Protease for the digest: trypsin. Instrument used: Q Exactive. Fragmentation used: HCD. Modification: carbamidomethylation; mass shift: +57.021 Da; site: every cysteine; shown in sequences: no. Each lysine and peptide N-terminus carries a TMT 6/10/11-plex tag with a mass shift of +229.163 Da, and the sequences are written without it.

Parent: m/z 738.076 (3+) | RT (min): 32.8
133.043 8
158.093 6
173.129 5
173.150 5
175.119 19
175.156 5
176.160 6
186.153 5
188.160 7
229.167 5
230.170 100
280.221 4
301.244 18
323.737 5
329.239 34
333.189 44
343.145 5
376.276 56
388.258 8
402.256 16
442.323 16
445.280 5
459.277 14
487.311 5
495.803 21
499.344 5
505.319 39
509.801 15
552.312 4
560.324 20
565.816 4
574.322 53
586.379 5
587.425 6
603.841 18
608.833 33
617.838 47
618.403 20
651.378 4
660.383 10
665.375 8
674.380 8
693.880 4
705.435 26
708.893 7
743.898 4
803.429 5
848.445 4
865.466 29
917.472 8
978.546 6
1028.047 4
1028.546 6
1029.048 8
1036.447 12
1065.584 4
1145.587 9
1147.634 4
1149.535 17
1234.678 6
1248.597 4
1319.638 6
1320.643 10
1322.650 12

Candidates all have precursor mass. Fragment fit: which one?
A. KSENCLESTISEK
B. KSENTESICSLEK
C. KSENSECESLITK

B, i.e. KSENTESICSLEK.

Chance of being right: 99%
Peaks accounted for:
376.276 y1
505.319 y2
618.403 y3
705.435 y4
865.466 y5
978.546 y6
1065.584 y7
587.425 b1
402.256 b3^2+
459.277 b4^2+
509.801 b5^2+
1147.634 b6
574.322 b6^2+
1234.678 b7
617.838 b7^2+
674.380 b8^2+
487.311 y2-H2O
848.445 y5-NH3
608.833 b7-H2O^2+
665.375 b8-H2O^2+
133.043 Imm-C(cam)
230.170 tag ion